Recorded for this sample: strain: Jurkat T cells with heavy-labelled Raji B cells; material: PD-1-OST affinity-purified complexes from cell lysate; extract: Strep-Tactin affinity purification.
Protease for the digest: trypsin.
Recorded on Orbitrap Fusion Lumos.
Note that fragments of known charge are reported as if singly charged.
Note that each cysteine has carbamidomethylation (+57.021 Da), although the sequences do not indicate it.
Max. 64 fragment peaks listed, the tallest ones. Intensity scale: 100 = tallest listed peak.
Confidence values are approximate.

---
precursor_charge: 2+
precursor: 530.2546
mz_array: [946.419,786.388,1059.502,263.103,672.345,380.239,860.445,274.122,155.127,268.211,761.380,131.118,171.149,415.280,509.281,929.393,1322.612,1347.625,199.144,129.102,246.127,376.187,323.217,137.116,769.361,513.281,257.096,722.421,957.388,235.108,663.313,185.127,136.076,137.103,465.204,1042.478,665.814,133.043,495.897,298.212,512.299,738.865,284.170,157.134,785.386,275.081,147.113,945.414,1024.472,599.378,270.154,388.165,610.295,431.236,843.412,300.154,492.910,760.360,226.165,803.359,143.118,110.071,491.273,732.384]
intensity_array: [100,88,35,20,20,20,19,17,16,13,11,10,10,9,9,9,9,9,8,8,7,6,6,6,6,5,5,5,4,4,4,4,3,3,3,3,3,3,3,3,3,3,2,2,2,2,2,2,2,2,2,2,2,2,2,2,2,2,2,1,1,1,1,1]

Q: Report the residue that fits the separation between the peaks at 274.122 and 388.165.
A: Gap 114.043: asparagine (N), residue mass 114.043.

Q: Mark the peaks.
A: y1 155.127; y2 226.165; y3 323.217; y4 380.239; y5 509.281; y6 672.345; y7 786.388; y8 946.419; b2 274.122; b3 388.165; y1-18 137.116; y5-18 491.273; y7-17 769.361; y8-17 929.393; y8-17^2 465.204; a2 246.127; prec 1059.502; int CN 275.081; imm(C(cam)) 133.043; imm(Y) 136.076

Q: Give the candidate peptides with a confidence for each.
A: ICNYEGPAK(+8.01)
Est. probability: 99%

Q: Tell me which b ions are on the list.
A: b2 and b3.

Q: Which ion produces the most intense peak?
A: The identity of the m/z 946.419 peak is y8: the last 8 residues (CNYEGPAK), charge 1+.

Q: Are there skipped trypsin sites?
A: It has none.

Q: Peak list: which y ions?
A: y1, y2, y3, y4, y5, y6, y7 and y8.